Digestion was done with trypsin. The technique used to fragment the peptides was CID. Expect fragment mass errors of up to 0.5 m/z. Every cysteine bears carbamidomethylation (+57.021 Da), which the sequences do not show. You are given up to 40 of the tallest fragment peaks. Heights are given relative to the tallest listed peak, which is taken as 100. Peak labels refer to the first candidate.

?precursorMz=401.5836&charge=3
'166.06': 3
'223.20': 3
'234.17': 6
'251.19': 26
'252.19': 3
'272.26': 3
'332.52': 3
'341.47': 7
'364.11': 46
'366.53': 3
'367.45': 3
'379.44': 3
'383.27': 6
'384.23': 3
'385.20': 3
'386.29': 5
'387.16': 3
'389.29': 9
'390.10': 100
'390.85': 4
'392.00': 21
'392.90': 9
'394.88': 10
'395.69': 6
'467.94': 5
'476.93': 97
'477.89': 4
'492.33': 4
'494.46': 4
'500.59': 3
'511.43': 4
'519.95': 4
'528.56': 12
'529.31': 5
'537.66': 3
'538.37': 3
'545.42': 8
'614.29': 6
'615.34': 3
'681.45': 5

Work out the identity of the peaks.
681.45 = y6 | 341.47 = y6^2 | 392.00 = y7^2 | 476.93 = y9^2 | 545.42 = y10^2 | 364.11 = y10^3 | 251.19 = b2 | 528.56 = b10^2 | 223.20 = a2

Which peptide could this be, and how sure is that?
LHGITPARPLK - confident, 98%

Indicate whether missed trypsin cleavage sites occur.
Zero.

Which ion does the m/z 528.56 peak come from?
m/z 528.56 is identified as b10^2, representing the first 10 residues (LHGITPARPL), charge 2+.